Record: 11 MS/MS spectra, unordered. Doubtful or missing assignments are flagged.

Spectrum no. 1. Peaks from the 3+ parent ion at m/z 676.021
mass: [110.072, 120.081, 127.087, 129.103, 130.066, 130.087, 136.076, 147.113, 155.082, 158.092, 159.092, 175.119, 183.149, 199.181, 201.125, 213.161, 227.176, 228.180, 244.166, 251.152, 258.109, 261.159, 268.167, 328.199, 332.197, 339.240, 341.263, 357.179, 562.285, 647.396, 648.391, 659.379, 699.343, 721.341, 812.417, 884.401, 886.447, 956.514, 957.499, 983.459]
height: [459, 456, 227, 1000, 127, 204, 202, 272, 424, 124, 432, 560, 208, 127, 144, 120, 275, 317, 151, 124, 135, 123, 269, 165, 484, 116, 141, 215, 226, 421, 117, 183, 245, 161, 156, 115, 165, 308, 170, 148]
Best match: KVEQVLGSDWALHTEGQK via the M+1 peak [probable, 90%]
Modifications: none
Order not fixed by the main ion series: K1-D9, W10-A11, T14-E15, G16-Q17
Matched peaks:
- immonium H, 110.072
- y1-H2O, 129.103
- y1-NH3, 130.087
- y1, 147.113
- immonium W, 159.092
- y3, 332.197
- int(VEQ), 357.179
- y5, 562.285
- y6, 699.343
- y7, 812.417
- b9, 956.514

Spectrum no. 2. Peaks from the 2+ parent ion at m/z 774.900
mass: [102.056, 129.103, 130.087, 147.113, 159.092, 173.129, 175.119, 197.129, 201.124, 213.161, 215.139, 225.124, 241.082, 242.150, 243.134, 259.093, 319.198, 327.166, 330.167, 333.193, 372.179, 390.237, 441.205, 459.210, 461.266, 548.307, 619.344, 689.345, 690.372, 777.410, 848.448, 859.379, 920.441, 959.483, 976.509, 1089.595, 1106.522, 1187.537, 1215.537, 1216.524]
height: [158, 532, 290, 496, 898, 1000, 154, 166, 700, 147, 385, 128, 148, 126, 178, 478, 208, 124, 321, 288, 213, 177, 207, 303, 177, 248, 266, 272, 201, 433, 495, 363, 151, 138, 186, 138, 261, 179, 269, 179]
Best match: SLEELQASAASAATAK via the M+1 peak [confident, 99%]
Modifications: none
Order not fixed by the main ion series: S1-L2, S11-A12, T14-A15
Matched peaks:
- immonium E, 102.056
- y1-H2O, 129.103
- y1-NH3, 130.087
- y1, 147.113
- a2, 173.129
- b2, 201.124
- int(LE-CO), 215.139
- int(LE-H2O), 225.124
- int(EE-H2O), 241.082
- int(LQ), 242.150
- int(LE), 243.134
- int(EE), 259.093
- y3, 319.198
- b3, 330.167
- int(LEE), 372.179
- y4, 390.237
- b4-H2O, 441.205
- b4, 459.210
- y6, 548.307
- y7, 619.344
- y8, 690.372
- y9, 777.410
- y10, 848.448
- y11-NH3, 959.483
- y11, 976.509
- y12, 1089.595

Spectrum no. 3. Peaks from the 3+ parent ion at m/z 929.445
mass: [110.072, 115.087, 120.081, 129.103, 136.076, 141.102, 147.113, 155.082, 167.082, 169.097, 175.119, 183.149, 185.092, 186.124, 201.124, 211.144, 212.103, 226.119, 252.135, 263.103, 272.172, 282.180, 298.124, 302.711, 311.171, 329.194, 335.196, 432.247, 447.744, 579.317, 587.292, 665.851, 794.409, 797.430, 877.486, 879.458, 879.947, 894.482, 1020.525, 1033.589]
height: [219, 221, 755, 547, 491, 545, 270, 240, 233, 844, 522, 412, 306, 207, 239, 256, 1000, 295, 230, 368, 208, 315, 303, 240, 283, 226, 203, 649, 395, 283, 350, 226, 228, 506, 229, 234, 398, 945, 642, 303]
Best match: FDTPGPLSENVLSPNVGS[+79.9663]PPLGSNGPR via the M+1 peak [probable, 90%]
Modifications: phosphorylation on S18
Order not fixed by the main ion series: F1-D2, T3-S18, P20-L21, G22-N24
Matched peaks:
- immonium F, 120.081
- y1, 175.119
- int(PGP), 252.135
- b2, 263.103
- y2, 272.172
- int(PNV), 311.171
- y3, 329.194
- y9++, 447.744
- y6, 587.292
- y14-H3PO4++, 665.851
- y8, 797.430
- y9, 894.482
- y11-H3PO4, 1020.525

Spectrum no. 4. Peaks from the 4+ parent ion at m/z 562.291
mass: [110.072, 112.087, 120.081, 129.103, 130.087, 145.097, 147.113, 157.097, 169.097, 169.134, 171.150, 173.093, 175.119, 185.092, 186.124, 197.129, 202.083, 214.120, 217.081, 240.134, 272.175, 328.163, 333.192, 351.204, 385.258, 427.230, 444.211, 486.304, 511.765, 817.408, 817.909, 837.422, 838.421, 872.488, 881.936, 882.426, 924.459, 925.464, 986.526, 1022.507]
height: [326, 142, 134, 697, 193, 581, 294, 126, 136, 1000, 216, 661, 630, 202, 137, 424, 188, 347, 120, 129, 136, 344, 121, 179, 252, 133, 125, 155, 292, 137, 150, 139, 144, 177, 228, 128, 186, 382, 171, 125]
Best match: TALPVESSESEKNSGNKTPIR via the M+2 peak [likely, 80%] / TALPVESSESEKN[+0.9840]SGNKTPIR via the M+1 peak [unlikely, 5%]
Matched peaks (first sequence):
- immonium R-NH3, 112.087
- a2, 145.097
- b2, 173.093
- y1, 175.119
- y3, 385.258
- y4, 486.304
- y15++, 817.408
- y15++ M+1, 817.909
- y8, 872.488
- y16++, 881.936
- y9, 986.526

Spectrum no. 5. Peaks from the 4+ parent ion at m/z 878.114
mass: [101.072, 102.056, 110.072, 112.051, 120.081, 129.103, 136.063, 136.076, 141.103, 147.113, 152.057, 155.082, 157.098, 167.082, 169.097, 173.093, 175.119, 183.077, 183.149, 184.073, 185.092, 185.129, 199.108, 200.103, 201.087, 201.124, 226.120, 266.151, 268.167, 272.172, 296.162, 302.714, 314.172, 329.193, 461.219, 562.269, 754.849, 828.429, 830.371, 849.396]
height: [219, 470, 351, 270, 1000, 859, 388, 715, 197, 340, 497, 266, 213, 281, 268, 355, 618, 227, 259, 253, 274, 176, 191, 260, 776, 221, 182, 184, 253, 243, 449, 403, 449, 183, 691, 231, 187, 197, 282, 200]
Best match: EALAPS[+79.9663]YEDGESTTEEEAQADNFIHMTPGC[+57.0215]K via the M+2 peak [unlikely, 20%] / EALAPSY[+79.9663]EDGESTTEEEAQADNFIHMTPGC[+57.0215]K via the M+2 peak [unlikely, 15%] / EALAPSYEDGES[+79.9663]TTEEEAQADNFIHMTPGC[+57.0215]K via the M+2 peak [unlikely, 10%] / EALAPSYEDGESTT[+79.9663]EEEAQADNFIHMTPGC[+57.0215]K via the M+2 peak [unlikely, 5%]
Matched peaks (first sequence):
- immonium Q, 101.072
- a1, 102.056
- immonium H, 110.072
- immonium F, 120.081
- y1-H2O, 129.103
- immonium Y, 136.076
- int(AP-CO), 141.103
- y1, 147.113
- int(PG), 155.082
- int(AP), 169.097
- a2, 173.093
- b2-H2O, 183.077
- int(AL), 185.129
- int(TP), 199.108
- int(AQ), 200.103
- b2, 201.087
- b3-H2O, 296.162
- b3, 314.172
- y4, 461.219
- y5, 562.269
- y7, 830.371

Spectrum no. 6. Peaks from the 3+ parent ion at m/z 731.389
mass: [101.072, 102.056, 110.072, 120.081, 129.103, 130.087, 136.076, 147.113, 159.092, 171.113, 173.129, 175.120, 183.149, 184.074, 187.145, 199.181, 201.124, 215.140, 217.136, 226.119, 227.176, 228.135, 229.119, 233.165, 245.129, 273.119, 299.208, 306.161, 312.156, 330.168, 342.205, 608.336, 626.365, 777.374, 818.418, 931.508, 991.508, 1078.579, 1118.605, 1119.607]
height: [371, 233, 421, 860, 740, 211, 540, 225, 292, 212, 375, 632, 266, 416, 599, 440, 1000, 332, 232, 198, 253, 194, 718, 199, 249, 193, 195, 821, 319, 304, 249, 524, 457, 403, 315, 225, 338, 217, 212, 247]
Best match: VETIIATASADKTIGIWDMR via the M+1 peak [probable, 90%]
Modifications: none
Order not fixed by the main ion series: V1-E2, A6-D11, T13-I14, G15-D18
Matched peaks:
- immonium E, 102.056
- immonium W, 159.092
- y1, 175.120
- a2, 201.124
- b2, 229.119
- y2, 306.161
- b3-H2O, 312.156
- b3, 330.168
- y6, 777.374
- y15++, 818.418
- y17++, 931.508
- y8, 991.508
- y9, 1119.607

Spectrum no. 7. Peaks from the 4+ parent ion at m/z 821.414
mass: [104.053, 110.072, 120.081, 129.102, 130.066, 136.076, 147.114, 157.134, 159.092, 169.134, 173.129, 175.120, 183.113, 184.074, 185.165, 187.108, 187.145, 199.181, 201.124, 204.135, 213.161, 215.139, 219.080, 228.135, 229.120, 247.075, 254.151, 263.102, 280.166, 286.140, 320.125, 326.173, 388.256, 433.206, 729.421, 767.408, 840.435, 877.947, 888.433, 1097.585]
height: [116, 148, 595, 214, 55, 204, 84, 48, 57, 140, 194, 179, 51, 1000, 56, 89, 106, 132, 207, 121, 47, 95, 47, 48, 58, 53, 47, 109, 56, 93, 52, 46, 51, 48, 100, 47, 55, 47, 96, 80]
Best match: VTFDGLLFDMDGTIIDSTAAVEKHWEAIGK via the M+3 peak [possible, 60%]
Matched peaks:
- immonium M, 104.053
- immonium H, 110.072
- immonium F, 120.081
- y1-H2O, 129.102
- y1, 147.114
- immonium W, 159.092
- a2, 173.129
- b2-H2O, 183.113
- y2-NH3, 187.108
- b2, 201.124
- y2, 204.135
- int(DGL), 286.140
- int(FDG), 320.125
- y4, 388.256
- int(FDGL), 433.206
- y7, 840.435
- y16++, 877.947
- y9, 1097.585

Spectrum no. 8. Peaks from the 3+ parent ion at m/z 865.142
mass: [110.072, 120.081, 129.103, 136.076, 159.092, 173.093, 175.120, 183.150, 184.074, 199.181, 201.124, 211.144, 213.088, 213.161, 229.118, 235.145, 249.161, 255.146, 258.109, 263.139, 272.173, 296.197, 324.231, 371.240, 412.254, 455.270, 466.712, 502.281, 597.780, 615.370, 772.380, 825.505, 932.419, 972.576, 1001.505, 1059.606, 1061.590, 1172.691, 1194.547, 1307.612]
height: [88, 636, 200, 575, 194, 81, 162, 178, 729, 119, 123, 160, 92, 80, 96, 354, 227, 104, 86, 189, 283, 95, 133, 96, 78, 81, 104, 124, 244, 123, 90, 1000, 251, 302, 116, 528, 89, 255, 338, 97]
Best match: YVC[+57.0215]GDKLTAADILISFPLLMVPR via the M+1 peak [confident, 99%]
Modifications: carbamidomethylation on C3
Order not fixed by the main ion series: Y1-V2, C3-D11, P17-L18
Matched peaks:
- immonium F, 120.081
- immonium Y, 136.076
- int(TA), 173.093
- y1, 175.120
- int(PL-CO), 183.150
- int(IS), 201.124
- int(PL), 211.144
- int(DI), 229.118
- a2, 235.145
- y2-NH3, 255.146
- int(AAD), 258.109
- b2, 263.139
- y2, 272.173
- int(PLL), 324.231
- y3, 371.240
- int(PLLM), 455.270
- y4, 502.281
- b11++, 597.780
- y5, 615.370
- y7, 825.505
- y8, 972.576
- y9, 1059.606
- y10, 1172.691
- b11, 1194.547

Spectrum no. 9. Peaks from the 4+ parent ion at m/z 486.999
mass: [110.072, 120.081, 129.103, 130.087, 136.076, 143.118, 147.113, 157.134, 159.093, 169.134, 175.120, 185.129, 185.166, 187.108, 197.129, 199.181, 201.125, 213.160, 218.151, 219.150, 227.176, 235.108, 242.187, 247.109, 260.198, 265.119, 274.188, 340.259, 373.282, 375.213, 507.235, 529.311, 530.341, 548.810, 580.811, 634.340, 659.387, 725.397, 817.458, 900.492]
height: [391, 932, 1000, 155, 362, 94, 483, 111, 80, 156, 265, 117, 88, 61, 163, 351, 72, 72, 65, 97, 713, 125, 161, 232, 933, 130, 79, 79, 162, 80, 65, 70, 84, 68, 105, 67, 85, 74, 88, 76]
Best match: EYVDFKPVM[+15.9949]GTELNRK via the M+3 peak [probable, 85%] / FDHGYPTPSLEREGVLK [unlikely, 5%]
Modifications: oxidation on M9
Order not fixed by the main ion series: E1-K6, P7-M9, G10-T11, L13-R15
Matched peaks (first sequence):
- immonium F, 120.081
- y1-H2O, 129.103
- y1-NH3, 130.087
- immonium Y, 136.076
- y1, 147.113
- a2, 265.119
- y4, 530.341
- y10-CH4SO++, 548.810
- y10++, 580.811
- y5, 659.387
- y7, 817.458
- y8-CH4SO, 900.492

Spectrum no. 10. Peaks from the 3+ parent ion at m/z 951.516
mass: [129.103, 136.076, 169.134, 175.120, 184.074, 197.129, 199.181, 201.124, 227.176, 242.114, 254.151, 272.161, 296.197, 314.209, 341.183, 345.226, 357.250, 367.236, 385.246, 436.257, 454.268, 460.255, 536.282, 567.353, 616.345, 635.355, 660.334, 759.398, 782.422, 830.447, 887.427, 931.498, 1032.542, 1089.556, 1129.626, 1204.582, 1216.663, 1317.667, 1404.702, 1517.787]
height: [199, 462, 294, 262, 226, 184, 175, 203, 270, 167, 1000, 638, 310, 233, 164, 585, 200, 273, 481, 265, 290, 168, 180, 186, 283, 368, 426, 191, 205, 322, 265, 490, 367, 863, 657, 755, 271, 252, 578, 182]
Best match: GLLDHVFKPVVEETASPTTTLGEALAR via the M+1 peak [probable, 90%]
Modifications: none
Order not fixed by the main ion series: G1-H5, K8-E12, E13-A15, P17-L21, G22-A26
Matched peaks:
- y1, 175.120
- b5, 536.282
- y6, 616.345
- b6, 635.355
- y15++, 759.398
- b7, 782.422
- y11, 1129.626
- y12, 1216.663
- y15, 1517.787

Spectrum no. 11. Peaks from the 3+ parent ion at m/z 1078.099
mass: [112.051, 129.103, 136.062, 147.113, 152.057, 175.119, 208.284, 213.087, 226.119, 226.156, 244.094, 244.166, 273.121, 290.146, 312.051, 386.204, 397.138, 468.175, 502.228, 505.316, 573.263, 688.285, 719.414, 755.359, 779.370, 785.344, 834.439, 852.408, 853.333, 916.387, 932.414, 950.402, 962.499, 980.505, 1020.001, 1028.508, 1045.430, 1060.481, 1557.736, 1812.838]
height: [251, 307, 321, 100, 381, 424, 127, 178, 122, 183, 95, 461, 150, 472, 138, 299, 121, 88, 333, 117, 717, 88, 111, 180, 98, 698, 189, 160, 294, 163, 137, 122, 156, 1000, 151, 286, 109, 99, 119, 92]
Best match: EDS[+79.9663]TATGSKETTPDVGSANEEEMPDAPDDR via the M+1 peak [unlikely, 25%] / EDST[+79.9663]ATGSKETTPDVGSANEEEMPDAPDDR via the M+1 peak [unlikely, 20%] / EDSTATGSKETT[+79.9663]PDVGSANEEEMPDAPDDR via the M+1 peak [unlikely, 15%] / EDSTAT[+79.9663]GSKETTPDVGSANEEEMPDAPDDR via the M+1 peak [unlikely, 10%]
Matched peaks (first sequence):
- y1, 175.119
- y2-NH3, 273.121
- y2, 290.146
- y4, 502.228
- y5, 573.263
- y6, 688.285
- y7, 785.344
- y8, 916.387
- y9, 1045.430

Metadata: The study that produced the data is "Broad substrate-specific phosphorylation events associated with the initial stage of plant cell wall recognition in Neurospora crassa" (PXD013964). Material from Neurospora crassa was analysed. Proteolysis: trypsin. The mass spectrometer was Q Exactive.